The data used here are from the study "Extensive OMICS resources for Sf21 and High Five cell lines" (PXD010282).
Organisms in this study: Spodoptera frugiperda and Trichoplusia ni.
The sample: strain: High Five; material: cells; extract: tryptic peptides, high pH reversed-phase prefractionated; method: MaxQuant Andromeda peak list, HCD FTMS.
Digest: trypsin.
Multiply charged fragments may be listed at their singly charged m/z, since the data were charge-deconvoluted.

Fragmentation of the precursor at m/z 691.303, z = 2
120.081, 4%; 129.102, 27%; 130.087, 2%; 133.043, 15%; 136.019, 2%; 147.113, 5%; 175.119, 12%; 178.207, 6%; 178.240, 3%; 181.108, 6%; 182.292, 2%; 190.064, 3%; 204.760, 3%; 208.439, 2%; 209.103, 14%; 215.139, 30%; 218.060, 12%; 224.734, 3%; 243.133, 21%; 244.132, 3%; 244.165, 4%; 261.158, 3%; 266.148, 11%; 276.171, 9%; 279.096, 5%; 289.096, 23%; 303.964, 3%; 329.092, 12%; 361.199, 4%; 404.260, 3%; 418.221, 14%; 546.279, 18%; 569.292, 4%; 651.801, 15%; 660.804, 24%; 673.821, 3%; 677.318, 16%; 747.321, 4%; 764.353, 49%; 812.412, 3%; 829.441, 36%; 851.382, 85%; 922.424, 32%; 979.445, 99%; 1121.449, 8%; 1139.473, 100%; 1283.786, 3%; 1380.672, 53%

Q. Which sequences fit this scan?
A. LEC(+57.02)GASSMQGWR [0.99]

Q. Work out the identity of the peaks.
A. y1 (175.12), y2 (361.20), y3 (418.22), y4 (546.28), y5 (677.32), y6 (764.35), y7 (851.38), y8 (922.42), y9 (979.45), y10 (1139.47), b2 (243.13), y6-NH3 (747.32), a2 (215.14), internal-C(+57.02)G-CO (190.06), internal-C(+57.02)G (218.06), internal-C(+57.02)GA (289.10), imm C(cam) (133.04)